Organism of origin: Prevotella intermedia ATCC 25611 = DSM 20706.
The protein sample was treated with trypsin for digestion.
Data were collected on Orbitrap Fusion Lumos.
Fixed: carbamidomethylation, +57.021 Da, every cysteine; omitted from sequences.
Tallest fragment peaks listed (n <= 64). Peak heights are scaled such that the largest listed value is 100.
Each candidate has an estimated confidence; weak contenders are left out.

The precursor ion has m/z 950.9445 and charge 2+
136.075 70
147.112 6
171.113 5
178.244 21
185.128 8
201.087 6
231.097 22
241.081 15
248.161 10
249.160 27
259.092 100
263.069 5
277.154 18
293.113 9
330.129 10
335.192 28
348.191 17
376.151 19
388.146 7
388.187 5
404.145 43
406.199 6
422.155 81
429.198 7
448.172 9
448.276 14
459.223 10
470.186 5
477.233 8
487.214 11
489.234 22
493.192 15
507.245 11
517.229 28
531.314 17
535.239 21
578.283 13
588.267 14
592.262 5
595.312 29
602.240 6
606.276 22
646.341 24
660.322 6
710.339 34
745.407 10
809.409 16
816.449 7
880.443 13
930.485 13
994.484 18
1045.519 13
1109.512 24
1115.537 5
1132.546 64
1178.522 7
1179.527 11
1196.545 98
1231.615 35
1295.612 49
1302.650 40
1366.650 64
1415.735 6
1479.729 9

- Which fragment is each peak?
  y_1 +K 147.112; y_2 +T 248.161; y_3 +S 335.192; y_4 +L 448.276; y_5 +M[Oxidation] 595.312; y_6 +D 710.339; y_7 +V 809.409; y_8 +A 880.443; y_9 +N 994.484; y_10 +D 1109.512; y_11 +S 1196.545; y_12 +V 1295.612; y_13 +A 1366.650; y_14 +I 1479.729; b_2 +EE 259.092; b_3 +Y 422.155; b_4 +I 535.239; b_5 +A 606.276; y_5-CH4SO 531.314; y_5-NH3 578.283; y_6-CH4SO 646.341; y_7-CH4SO 745.407; y_8-CH4SO 816.449; y_9-CH4SO 930.485; y_9-NH3^2+ 489.234; y_10-CH4SO 1045.519; y_11-CH4SO 1132.546; y_11-NH3 1179.527; y_12-CH4SO 1231.615; y_13-CH4SO 1302.650; y_14-CH4SO 1415.735; b_2-H2O 241.081; b_3-H2O 404.145; b_4-H2O 517.229; b_5-H2O 588.267; a_2 231.097; a_4 507.245; int AV 171.113; int IA 185.128; int YI-CO 249.160; int DM[Oxidation] 263.069; int YI 277.154; int EY 293.113; int YIA 348.191; int DM[Oxidation]L 376.151; int SDNA 388.146; int EYI-H2O 388.187; int EYI 406.199; int EYIA 477.233; imm(Y) 136.075

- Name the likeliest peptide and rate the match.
  EEYIAVSDNAVDM[Oxidation]LSTK
Est. probability: 99%

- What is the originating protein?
  Leucine-rich repeat domain-containing protein (D2S45_08595, A0A3R7VW33), residues 756 to 772; it is shared, with other genes numbering 2.

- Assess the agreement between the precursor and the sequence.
  From the calculated m/z, 950.9459, an error of -1.4 ppm follows.

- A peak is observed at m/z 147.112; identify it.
  The signal at m/z 147.112 is annotated y_1: the last residue (K), charge 1+.

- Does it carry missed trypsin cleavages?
  Missed cleavages: none.